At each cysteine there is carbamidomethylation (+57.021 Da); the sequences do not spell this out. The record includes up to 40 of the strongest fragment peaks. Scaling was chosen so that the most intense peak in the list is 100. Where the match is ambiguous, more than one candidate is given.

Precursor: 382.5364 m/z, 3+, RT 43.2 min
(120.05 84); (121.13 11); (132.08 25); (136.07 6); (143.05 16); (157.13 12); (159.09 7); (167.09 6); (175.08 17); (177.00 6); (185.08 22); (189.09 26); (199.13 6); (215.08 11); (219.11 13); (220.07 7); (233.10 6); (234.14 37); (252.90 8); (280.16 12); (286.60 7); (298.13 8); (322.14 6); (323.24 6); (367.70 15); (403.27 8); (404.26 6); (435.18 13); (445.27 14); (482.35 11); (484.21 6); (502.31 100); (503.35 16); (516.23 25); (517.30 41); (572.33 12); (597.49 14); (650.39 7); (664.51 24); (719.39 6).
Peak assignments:
* 120.05 = immonium F
* 136.07 = immonium Y
* 157.13 = a2
* 185.08 = y1 or b2
* 286.60 = y4++
* 435.18 = y3
* 572.33 = y4
* 719.39 = y5
Leading candidate: AIELFHSYR[+10.0083] (high, 98%)
Modifications: a heavy SILAC label on R9
Formula: C47[13C]6H78N10[15N]4O14
Calculated mass: 1144.5905 Da
Precursor mass error: -2.7 ppm
Intensity explained: 24%

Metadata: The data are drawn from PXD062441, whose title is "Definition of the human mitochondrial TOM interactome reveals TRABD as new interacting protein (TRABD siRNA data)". The sample material stems from Homo sapiens. Experimental condition: strain: HEK293 Flp-In T-REx; material: whole cell lysate; medium: SILAC DMEM high glucose with 10% dialyzed FBS; time: 72 h after siRNA transfection; silac mix: TRABD siRNA versus non-targeting siRNA. The protease used was trypsin. These are HCD spectra acquired on Orbitrap Ascend. Fragment tolerance: 0.5 m/z.